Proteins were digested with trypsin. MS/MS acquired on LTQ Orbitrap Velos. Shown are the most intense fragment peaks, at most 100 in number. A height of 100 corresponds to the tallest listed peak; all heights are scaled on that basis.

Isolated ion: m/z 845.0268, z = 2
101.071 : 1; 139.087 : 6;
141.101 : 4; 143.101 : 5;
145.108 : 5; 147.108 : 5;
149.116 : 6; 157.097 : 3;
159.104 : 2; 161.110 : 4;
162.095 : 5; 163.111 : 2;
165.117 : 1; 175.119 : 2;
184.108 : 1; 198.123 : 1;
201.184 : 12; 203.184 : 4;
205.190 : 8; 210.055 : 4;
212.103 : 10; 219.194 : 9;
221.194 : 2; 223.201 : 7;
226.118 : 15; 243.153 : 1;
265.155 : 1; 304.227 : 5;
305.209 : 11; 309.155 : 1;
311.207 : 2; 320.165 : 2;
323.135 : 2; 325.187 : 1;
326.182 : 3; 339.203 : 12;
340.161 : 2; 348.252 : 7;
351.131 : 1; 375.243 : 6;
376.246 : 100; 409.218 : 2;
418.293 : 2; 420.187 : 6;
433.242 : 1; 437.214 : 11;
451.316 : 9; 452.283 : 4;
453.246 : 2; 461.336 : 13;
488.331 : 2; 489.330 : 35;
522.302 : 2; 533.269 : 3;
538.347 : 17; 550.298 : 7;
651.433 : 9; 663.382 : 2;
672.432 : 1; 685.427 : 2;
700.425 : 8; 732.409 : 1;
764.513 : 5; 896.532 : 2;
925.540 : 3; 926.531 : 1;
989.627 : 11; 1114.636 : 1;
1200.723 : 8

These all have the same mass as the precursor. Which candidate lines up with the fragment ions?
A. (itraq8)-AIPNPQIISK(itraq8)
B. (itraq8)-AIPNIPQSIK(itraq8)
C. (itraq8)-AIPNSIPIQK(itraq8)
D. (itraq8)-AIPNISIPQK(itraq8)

Choice A, (itraq8)-AIPNPQIISK(itraq8).

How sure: 99%
Labelled peaks:
101.071	immonium Q
184.108	int(PN-CO)
198.123	int(PQ-CO)
212.103	int(PN)
226.118	int(PQ)
305.209	cleaved tag
309.155	int(PNP)
325.187	int(IPN)
339.203	int(PQI)
340.161	int(NPQ)
348.252	a1
376.246	b1
437.214	int(PNPQ)
451.316	y1
452.283	int(PQII)
453.246	int(NPQI)
461.336	a2
489.330	b2
538.347	y2
550.298	int(PNPQI)
651.433	y3
663.382	int(PNPQII)
672.432	a4
700.425	b4
764.513	y4
925.540	b6
989.627	y6
1200.723	y8